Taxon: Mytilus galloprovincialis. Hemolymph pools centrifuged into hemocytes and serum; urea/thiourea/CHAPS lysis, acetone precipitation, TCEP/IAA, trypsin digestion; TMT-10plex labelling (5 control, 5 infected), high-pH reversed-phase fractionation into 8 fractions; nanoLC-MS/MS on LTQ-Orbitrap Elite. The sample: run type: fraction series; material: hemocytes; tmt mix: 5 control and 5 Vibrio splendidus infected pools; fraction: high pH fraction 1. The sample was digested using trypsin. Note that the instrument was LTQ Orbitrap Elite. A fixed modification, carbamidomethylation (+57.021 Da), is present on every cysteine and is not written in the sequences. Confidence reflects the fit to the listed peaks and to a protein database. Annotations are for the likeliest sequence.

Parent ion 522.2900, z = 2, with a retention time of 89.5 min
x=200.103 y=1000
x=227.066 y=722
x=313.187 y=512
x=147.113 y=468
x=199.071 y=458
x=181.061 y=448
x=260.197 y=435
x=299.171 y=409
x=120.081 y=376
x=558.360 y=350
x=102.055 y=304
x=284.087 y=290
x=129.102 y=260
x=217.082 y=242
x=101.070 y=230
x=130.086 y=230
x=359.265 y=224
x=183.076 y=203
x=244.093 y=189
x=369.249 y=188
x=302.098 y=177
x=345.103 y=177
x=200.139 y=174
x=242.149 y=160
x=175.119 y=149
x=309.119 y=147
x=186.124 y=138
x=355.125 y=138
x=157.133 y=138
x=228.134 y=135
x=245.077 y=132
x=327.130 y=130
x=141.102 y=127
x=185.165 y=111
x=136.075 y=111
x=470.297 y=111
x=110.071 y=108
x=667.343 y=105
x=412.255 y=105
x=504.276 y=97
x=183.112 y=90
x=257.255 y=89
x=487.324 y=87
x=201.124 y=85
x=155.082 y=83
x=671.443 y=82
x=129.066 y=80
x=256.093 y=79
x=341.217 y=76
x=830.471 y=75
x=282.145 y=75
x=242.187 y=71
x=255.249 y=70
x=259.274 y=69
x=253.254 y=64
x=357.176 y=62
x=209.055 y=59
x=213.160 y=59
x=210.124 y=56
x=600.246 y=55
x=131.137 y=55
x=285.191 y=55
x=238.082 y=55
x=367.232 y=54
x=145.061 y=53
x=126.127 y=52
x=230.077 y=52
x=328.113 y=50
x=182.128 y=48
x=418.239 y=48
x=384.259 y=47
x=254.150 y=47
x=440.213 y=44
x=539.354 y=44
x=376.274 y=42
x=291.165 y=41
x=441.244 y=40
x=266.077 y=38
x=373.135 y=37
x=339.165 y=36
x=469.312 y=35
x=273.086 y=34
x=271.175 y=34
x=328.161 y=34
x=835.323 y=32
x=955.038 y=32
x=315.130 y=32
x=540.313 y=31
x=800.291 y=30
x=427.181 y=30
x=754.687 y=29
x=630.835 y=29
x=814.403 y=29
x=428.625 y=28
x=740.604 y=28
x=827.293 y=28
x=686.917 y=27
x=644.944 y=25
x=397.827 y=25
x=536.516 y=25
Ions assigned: 101.070 immonium Q | 102.055 a1 | 129.102 y1-H2O | 130.086 y1-NH3 | 147.113 y1 | 217.082 a2 | 227.066 b2-H2O | 242.149 internal-GAI | 242.187 y2-H2O | 244.093 internal-DGA | 245.077 b2 | 260.197 y2 | 284.087 b3-H2O | 299.171 internal-AQV | 302.098 b3 | 313.187 internal-IAQ | 341.217 internal-QVL | 355.125 b4-H2O | 357.176 internal-DGAI | 359.265 y3 | 373.135 b4 | 412.255 internal-IAQV | 469.312 y4-H2O | 470.297 y4-NH3 | 487.324 y4 | 558.360 y5 | 671.443 y6
Call: EDGAIAQVLK (prob. 99%)
Mods: none
Theoretical neutral mass: 1042.5659 Da
Bond coverage: 8 of 9
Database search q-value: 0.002
From protein: Neuronal alpha-2 acetylcholine receptor subunit (AM593_02449, A0A3R5Q3C2)
Protein positions: 30-39
Observed mass: 1042.565 Da
Order not shown by the fragments: E1-D2